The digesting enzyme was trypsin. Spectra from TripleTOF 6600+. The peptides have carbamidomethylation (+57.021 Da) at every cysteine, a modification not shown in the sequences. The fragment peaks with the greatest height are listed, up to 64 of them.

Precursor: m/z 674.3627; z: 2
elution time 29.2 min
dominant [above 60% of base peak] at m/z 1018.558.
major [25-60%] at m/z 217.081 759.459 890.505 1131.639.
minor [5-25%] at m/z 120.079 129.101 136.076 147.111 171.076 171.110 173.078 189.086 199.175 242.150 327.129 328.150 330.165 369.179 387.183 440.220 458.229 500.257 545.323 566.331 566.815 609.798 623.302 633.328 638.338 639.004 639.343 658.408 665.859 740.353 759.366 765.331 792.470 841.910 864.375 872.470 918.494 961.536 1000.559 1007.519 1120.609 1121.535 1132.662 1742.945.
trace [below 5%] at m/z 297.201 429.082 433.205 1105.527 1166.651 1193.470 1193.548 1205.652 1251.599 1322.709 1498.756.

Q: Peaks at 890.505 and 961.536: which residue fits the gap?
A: Gap 71.031: alanine (A), residue mass 71.037.

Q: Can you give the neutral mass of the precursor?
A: By the relation M = (m/z − 1.00728) × 2, M is 1346.711 Da.

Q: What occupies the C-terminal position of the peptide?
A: Lysine, i.e. K.

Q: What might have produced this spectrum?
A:
- SEIGAMTLDAVLK (prob. 99%)

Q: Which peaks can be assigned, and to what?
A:
y1 +K	147.111
y5	545.323
y6 +L	658.408
y7 +T	759.459
y8 +M	890.505
y9 +A	961.536
y10 +G	1018.558
y11 +I	1131.639
y11 2+	566.331
b2 +SE	217.081
b3 +I	330.165
b4 +G	387.183
b5 +A	458.229
y1-H2O	129.101
y10-H2O	1000.559
b4-H2O	369.179
b5-H2O	440.220
a2	189.086
parent-NH3 2+	665.859
int(IG)	171.110
int(IGA)	242.150

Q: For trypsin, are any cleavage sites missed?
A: Zero missed sites.

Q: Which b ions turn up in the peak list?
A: b2, b3, b4 and b5.

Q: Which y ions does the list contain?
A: y1, y5, y6, y7, y8, y9, y10 and y11.